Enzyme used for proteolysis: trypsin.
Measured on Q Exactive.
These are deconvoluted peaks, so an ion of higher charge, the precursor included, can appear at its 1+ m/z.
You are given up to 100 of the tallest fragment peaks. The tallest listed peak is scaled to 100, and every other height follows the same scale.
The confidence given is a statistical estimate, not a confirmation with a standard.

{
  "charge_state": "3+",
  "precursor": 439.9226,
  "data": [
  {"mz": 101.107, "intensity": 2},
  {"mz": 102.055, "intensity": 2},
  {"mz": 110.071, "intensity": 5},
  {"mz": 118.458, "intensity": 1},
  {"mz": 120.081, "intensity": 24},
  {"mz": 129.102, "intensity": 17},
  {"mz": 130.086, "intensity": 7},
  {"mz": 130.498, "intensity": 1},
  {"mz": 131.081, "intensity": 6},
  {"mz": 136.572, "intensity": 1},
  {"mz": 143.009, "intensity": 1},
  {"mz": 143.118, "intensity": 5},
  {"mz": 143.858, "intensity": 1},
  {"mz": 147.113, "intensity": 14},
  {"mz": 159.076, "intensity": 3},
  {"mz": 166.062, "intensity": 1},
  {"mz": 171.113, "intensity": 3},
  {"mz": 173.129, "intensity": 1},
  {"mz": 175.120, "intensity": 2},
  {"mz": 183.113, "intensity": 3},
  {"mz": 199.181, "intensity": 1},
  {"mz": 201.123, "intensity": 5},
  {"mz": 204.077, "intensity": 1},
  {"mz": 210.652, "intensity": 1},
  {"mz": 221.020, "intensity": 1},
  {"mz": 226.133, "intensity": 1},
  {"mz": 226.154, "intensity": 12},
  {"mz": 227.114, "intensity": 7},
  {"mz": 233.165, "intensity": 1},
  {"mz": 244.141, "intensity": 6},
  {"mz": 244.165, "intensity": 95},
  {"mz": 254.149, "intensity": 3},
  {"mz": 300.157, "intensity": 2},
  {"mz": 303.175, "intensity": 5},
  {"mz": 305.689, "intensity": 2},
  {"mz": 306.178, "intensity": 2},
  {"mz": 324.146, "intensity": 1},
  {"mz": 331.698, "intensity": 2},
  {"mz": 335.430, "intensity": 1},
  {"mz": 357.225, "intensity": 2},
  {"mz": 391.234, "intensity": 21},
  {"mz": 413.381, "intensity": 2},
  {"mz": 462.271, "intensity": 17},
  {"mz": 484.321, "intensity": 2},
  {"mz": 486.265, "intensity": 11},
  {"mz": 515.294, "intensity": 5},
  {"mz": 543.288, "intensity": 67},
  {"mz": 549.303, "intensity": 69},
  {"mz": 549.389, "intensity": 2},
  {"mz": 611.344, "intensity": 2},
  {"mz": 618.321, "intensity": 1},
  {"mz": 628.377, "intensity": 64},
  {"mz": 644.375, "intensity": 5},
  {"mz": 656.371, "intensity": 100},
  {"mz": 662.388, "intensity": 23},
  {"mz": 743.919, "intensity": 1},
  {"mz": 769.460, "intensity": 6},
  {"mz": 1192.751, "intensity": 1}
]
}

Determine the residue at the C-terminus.
K = lysine.

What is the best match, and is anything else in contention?
SRIEGLLSAFPK (0.99)

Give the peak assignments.
147.113 -> y1+ | 244.165 -> y2+ | 391.234 -> y3+ | 462.271 -> y4+ | 549.303 -> y5+ | 662.388 -> y6+ | 331.698 -> y6++ | 244.141 -> b2+ | 357.225 -> b3+ | 486.265 -> b4+ | 543.288 -> b5+ | 656.371 -> b6+ | 769.460 -> b7+ | 129.102 -> y1-H2O+ | 130.086 -> y1-NH3+ | 226.154 -> y2-H2O+ | 644.375 -> y6-H2O+ | 226.133 -> b2-H2O+ | 227.114 -> b2-NH3+ | 515.294 -> a5+ | 628.377 -> a6+ | 131.081 -> int SA-CO | 143.118 -> int GL-CO | 159.076 -> int SA | 171.113 -> int GL | 173.129 -> int LS-CO | 183.113 -> int LS-H2O | 201.123 -> int LS | 300.157 -> int IEG | 101.107 -> immonium K | 102.055 -> immonium E | 120.081 -> immonium F